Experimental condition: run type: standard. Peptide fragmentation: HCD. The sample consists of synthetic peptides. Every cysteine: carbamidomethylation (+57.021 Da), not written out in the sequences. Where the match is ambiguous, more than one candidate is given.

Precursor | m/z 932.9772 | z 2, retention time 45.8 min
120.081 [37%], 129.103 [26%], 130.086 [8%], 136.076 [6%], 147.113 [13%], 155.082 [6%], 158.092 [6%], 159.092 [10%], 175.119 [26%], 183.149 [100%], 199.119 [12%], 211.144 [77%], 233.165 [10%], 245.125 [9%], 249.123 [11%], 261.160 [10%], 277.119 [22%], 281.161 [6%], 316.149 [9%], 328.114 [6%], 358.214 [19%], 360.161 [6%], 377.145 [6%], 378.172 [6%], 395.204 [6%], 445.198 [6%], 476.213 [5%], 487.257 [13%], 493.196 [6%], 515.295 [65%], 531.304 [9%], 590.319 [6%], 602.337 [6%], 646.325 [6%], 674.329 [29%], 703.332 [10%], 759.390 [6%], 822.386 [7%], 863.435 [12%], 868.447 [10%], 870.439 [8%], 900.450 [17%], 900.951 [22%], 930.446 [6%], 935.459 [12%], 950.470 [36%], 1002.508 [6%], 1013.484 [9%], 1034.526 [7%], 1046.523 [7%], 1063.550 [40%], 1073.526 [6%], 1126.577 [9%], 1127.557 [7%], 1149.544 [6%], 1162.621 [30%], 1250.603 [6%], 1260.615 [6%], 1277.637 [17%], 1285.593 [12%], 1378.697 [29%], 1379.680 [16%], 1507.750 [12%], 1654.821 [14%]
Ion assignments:
ion	m/z
y1	147.113
y5	590.319
y7	863.435
y8	950.470
y9	1063.550
y10	1162.621
y11	1277.637
y12	1378.697
y13	1507.750
y14	1654.821
b2	211.144
b3	358.214
b4	487.257
b6	703.332
b9	1002.508
y1-H2O	129.103
y1-NH3	130.086
y6-NH3	759.390
y9-NH3	1046.523
y11-NH3	1260.615
a2	183.149
int LF-CO	233.165
int FE-CO	249.123
int LF	261.160
int FE	277.119
int TDV	316.149
int FETD	493.196
imm. F	120.081
imm. W	159.092
Best hit: PLFETDVLSSWRESAK - near certain
Modified residues: none
Calculated monoisotopic mass: 1863.9367 Da
Measured neutral mass: 1863.940 Da